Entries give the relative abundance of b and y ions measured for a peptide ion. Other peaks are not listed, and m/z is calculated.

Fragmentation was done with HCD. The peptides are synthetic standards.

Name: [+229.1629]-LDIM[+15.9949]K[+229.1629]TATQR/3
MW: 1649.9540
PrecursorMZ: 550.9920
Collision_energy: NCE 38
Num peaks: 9
175.119 82 y1
343.254 27 b1
458.281 100 b2
467.288 18 y6^2
475.262 27 y4
571.365 18 b3
576.310 9 y5
597.347 9 y8^2
624.375 9 b7^2

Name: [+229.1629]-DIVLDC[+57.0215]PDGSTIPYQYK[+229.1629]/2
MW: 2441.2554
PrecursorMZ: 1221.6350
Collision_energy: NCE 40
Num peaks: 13
345.197 100 b1
376.276 25 y1
458.281 66 b2
539.339 23 y2
557.350 53 b3
667.398 13 y3
670.434 15 b4
785.461 44 b5
830.461 4 y4
927.514 35 y5
945.491 11 b6
1157.571 3 b8
1301.625 2 b10

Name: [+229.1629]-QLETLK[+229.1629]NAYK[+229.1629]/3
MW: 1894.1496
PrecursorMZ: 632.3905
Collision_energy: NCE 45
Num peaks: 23
358.229 100 b1
376.276 53 y1
471.313 36 b2
539.339 41 y2
541.342 7 y5^2
586.376 9 b6^2
597.884 5 y6^2
600.355 59 b3
610.376 30 y3
643.398 16 b7^2
648.408 7 y7^2
678.916 6 b8^2
701.403 46 b4
712.929 4 y8^2
724.419 40 y4
760.448 2 b9^2
769.471 12 y9^2
814.487 26 b5
1081.677 6 y5
1194.761 2 y6
1285.788 1 b7
1424.851 1 y8
1537.935 2 y9

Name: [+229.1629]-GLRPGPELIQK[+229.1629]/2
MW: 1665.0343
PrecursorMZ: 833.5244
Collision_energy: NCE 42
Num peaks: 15
287.192 25 b1
376.276 100 y1
400.276 26 b2
468.777 12 b7^2
504.334 44 y2
525.319 6 b8^2
556.377 29 b3
617.418 18 y3
710.451 4 b5
730.502 8 y4
936.546 21 b7
956.598 7 y6
1013.619 6 y7
1110.672 16 y8
1290.773 5 b10

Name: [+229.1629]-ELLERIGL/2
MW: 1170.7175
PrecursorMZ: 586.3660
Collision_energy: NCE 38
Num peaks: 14
132.102 18 y1
189.123 44 y2
302.207 9 y3
359.213 64 b1
435.766 100 b5^2
458.309 40 y4
472.297 63 b2
492.308 9 b6^2
520.819 19 b7^2
585.381 99 b3
587.351 21 y5
700.435 26 y6
714.424 47 b4
813.519 44 y7

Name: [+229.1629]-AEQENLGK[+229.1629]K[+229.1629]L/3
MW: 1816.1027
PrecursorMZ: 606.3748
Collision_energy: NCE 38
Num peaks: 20
301.207 73 b1
423.812 13 y3^2
430.250 100 b2
452.323 62 y4^2
489.360 51 y2
508.865 43 y5^2
558.308 51 b3
565.887 90 y6^2
630.408 39 y7^2
664.882 35 b8^2
687.351 66 b4
694.437 66 y8^2
758.959 70 y9^2
801.394 61 b5
846.618 9 y3
903.639 43 y4
914.478 26 b6
971.500 10 b7
1016.723 7 y5
1130.766 7 y6

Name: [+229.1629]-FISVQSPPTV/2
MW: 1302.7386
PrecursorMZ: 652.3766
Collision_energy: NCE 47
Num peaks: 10
118.086 3 y1
219.134 21 y2
316.187 39 y3
377.239 73 b1
413.239 39 y4
490.323 52 b2
577.355 100 b3
676.423 28 b4
804.482 16 b5
891.514 3 b6

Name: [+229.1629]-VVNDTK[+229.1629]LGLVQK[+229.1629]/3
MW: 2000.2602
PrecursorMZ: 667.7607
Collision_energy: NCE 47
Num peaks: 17
329.239 100 b1
376.276 52 y1
428.307 33 b2
504.334 39 y2
542.350 18 b3
558.345 13 b6^2
603.403 25 y3
614.887 6 b7^2
622.429 3 y7^2
643.398 19 b8^2
657.377 53 b4
672.953 5 y8^2
699.940 5 b9^2
716.487 5 y4
758.425 12 b5
773.508 27 y5
886.592 10 y6

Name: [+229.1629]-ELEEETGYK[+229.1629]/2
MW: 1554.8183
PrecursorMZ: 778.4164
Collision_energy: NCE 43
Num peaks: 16
359.213 100 b1
376.276 41 y1
472.297 34 b2
539.339 13 y2
596.361 27 y3
601.339 43 b3
697.408 25 y4
730.382 30 b4
826.451 10 y5
859.425 26 b5
955.493 11 y6
960.472 10 b6
1017.494 10 b7
1084.536 5 y7
1180.557 5 b8
1197.620 6 y8

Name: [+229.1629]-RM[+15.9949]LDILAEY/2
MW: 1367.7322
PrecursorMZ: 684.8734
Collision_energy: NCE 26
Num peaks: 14
182.081 7 y1
311.124 5 y2
381.212 25 b4^2
382.161 4 y3
437.755 10 b5^2
494.297 20 b6^2
529.815 34 b7^2
594.336 100 b8^2
608.329 3 y5
761.418 11 b4
874.502 5 b5
987.586 12 b6
1058.623 15 b7
1187.666 5 b8

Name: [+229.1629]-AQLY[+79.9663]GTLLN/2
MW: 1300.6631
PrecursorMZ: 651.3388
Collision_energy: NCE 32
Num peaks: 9
133.061 58 y1
246.145 62 y2
429.266 12 b2
542.350 39 b3
785.380 22 b4
842.401 17 b5
943.449 100 b6
1056.533 99 b7
1169.617 12 b8

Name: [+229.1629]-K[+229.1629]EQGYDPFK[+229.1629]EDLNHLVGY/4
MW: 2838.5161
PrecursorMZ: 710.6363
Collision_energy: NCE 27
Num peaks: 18
182.081 5 y1
239.103 5 y2
338.171 8 y3
358.739 5 b2^2
451.255 5 y4
588.314 5 y5
590.324 100 b6^2
594.345 11 b9^3
637.359 5 b10^3
675.701 34 b11^3
702.357 8 y6
713.396 13 b12^3
751.410 100 b13^3
797.097 71 b14^3
815.441 5 y7
830.948 26 y12^2
834.791 21 b15^3
1126.612 3 b13^2

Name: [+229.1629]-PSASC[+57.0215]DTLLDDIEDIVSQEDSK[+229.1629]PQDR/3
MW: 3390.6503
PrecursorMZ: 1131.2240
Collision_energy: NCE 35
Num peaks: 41
175.119 52 y1
290.146 4 y2
414.255 15 b2
418.204 2 y3
436.761 6 y5^2
480.277 100 y6^2
485.292 18 b3
515.257 53 y4
537.791 14 y7^2
572.324 14 b4
602.312 5 y8^2
666.341 6 y9^2
709.857 18 y10^2
732.355 10 b5
759.391 14 y11^2
815.934 35 y12^2
847.382 51 b6
872.515 6 y5
873.447 11 y13^2
948.429 41 b7
959.547 34 y6
994.510 23 y15^2
1052.024 18 y16^2
1061.513 52 b8
1074.574 12 y7
1166.079 4 y18^2
1174.598 25 b9
1203.617 13 y8
1273.145 12 y20^2
1289.625 34 b10
1331.675 12 y9
1404.651 47 b11
1418.707 47 y10
1439.207 7 b22^2
1489.708 3 y24^2
1517.776 35 y11
1609.277 17 b25^2
1745.887 8 y13
1761.805 17 b14
1874.929 11 y14
1973.958 5 b16